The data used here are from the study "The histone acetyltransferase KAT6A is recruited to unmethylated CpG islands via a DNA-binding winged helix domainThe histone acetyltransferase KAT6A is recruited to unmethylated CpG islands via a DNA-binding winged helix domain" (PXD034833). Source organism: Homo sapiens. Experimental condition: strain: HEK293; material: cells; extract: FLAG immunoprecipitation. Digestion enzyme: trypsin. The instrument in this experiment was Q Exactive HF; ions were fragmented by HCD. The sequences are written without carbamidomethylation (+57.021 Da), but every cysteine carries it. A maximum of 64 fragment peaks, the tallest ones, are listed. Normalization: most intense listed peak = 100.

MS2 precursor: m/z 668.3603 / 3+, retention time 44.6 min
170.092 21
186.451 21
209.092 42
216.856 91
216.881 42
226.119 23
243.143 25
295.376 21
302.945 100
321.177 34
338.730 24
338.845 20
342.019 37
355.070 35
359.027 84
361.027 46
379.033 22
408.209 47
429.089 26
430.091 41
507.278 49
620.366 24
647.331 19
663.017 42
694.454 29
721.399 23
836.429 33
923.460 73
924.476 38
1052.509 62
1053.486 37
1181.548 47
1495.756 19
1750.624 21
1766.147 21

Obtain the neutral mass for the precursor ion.
Neutral mass = 3 × (m/z − 1.00728) = 2002.059 Da.

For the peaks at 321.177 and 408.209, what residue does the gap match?
Measured gap 87.032 versus residue mass 87.032: a match to serine (S).

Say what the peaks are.
321.177 [y3 +SSK] | 408.209 [y4 +S] | 507.278 [y5 +V] | 620.366 [y6 +I] | 721.399 [y7 +T] | 836.429 [y8 +D] | 923.460 [y9 +S] | 1052.509 [y10 +E] | 1181.548 [y11 +E] | 243.143 [b2 +NK] | 694.454 [b6] | 226.119 [b2-NH3] | 338.730 [b6-H2O(2+)]

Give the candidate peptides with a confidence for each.
NKKPLIQEESDTIVSSSK [firm]

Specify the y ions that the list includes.
y3, y4, y5, y6, y7, y8, y9, y10 and y11.